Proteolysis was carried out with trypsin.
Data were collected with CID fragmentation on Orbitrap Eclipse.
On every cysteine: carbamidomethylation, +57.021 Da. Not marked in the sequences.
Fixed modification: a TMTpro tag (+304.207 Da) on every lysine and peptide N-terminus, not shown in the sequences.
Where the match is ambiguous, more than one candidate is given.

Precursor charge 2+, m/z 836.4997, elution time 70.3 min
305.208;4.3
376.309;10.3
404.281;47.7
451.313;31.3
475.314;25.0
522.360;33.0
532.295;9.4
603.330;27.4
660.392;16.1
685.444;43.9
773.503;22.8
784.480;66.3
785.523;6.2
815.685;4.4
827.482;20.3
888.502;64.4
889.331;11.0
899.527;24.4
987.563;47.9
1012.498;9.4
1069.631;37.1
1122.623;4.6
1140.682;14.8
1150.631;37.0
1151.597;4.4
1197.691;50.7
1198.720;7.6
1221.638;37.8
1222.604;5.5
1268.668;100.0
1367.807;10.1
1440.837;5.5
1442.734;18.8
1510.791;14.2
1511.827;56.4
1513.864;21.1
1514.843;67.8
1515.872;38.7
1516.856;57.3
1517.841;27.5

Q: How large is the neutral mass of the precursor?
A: 1670.985 Da; that is (m/z − 1.00728) times 2.

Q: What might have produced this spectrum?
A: VAGAGLDVYAK
Probability: 99%

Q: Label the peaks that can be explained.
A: whole tag at 305.21 | b1 at 404.28 | y1 at 451.31 | b2 at 475.31 | y2 at 522.36 | b5 at 660.39 | y3 at 685.44 | b6 at 773.50 | y4 at 784.48 | p-H2O++ at 827.48 | b7 at 888.50 | y5 at 899.53 | b8 at 987.56 | y7 at 1069.63 | y8-H2O at 1122.62 | y8 at 1140.68 | b9 at 1150.63 | y9 at 1197.69 | b10 at 1221.64 | y10 at 1268.67

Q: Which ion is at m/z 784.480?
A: Identity of m/z 784.480: y4 - the last 4 residues (VYAK), charge 1+.